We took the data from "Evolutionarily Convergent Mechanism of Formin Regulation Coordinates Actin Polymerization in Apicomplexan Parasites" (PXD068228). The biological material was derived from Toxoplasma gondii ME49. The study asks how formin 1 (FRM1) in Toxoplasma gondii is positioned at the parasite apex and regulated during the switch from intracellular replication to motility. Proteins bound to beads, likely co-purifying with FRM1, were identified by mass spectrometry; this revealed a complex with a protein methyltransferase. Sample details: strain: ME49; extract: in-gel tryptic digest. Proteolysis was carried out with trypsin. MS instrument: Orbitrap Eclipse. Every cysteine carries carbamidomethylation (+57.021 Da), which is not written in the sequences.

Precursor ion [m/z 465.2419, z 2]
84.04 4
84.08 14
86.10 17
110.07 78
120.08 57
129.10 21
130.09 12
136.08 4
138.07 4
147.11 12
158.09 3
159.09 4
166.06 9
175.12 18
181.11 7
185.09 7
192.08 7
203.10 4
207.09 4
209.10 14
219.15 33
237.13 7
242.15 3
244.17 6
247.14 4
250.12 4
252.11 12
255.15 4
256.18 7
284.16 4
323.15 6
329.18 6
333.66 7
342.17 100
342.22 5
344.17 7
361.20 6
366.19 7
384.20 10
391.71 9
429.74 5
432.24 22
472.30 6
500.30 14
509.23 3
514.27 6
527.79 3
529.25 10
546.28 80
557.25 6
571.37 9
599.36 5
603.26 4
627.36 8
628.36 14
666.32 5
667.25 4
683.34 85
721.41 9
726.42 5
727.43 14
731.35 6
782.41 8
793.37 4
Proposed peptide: FVHNAWR
Reliability: almost certain, 99%
PTMs: none; Theoretical neutral mass: 928.4668 Da; Precursor mass error: +2.7 ppm; Intensity explained: 66%; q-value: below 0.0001; Neutral mass: 928.469 Da
Matched peaks: 110.07 = imm. H | 120.08 = imm. F | 158.09 = y1-NH3 | 159.09 = imm. W | 175.12 = y1 | 219.15 = a2 | 237.13 = VH internal | 247.14 = b2 | 252.11 = HN internal | 323.15 = HNA internal | 333.66 = y5-NH3 2+ | 342.17 = y5 2+ | 344.17 = y2-NH3 | 361.20 = y2 | 366.19 = b3-H2O | 384.20 = b3 | 391.71 = y6 2+ | 432.24 = y3 | 509.23 = HNAW internal | 529.25 = y4-NH3 | 546.28 = y4 | 666.32 = y5-NH3 | 683.34 = y5 | 782.41 = y6